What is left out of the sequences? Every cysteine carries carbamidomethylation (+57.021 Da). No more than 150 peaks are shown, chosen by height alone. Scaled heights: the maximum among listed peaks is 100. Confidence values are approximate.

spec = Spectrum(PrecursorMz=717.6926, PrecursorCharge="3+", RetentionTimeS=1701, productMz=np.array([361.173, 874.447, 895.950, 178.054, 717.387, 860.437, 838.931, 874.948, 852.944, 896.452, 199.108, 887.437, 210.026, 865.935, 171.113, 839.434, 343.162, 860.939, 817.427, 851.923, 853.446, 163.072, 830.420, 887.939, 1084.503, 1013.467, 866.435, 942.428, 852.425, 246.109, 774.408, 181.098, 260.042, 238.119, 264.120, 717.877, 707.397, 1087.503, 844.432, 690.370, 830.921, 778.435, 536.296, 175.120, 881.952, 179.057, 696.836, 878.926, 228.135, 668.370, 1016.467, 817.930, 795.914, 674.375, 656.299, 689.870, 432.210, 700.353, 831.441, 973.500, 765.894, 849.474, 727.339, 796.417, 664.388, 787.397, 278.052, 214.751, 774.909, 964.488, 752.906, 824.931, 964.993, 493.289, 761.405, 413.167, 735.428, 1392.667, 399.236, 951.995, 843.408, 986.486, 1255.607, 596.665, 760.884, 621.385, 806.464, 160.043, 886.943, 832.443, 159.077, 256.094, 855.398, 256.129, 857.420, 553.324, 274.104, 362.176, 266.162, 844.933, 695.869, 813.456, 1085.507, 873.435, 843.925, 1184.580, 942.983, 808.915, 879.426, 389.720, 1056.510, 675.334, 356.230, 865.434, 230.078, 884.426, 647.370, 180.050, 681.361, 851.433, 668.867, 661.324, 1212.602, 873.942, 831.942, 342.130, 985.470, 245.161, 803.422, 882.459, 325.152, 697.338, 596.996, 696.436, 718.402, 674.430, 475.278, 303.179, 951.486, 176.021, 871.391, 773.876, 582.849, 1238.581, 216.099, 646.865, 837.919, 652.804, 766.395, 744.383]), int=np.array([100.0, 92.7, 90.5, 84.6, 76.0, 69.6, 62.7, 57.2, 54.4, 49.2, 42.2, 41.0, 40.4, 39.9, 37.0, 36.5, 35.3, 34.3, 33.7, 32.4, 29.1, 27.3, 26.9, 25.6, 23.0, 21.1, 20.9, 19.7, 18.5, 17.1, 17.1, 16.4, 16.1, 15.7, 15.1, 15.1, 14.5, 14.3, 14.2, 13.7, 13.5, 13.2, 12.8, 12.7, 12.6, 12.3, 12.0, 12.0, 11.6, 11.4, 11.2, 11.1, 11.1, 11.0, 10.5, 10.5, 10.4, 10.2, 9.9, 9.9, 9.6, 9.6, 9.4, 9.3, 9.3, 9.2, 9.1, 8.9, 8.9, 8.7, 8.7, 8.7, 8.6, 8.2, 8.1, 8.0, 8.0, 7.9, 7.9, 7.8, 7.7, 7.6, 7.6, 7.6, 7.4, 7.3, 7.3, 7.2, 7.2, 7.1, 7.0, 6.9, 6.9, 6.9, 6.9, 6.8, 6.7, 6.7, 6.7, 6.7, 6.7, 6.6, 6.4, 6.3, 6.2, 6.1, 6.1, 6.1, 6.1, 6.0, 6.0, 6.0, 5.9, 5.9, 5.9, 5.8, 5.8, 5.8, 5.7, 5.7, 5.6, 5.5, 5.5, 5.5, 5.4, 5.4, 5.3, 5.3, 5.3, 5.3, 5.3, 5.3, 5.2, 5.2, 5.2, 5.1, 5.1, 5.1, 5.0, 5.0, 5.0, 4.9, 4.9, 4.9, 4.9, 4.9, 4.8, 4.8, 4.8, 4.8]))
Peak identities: -
Top candidate: no confident match
Observed mass: 2150.056 Da

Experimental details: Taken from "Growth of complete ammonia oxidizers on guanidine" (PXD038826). Organism of origin: Candidatus Nitrospira inopinata. The proteins were cleaved with trypsin. Tandem mass spectra were obtained on Q Exactive HF by means of HCD fragmentation.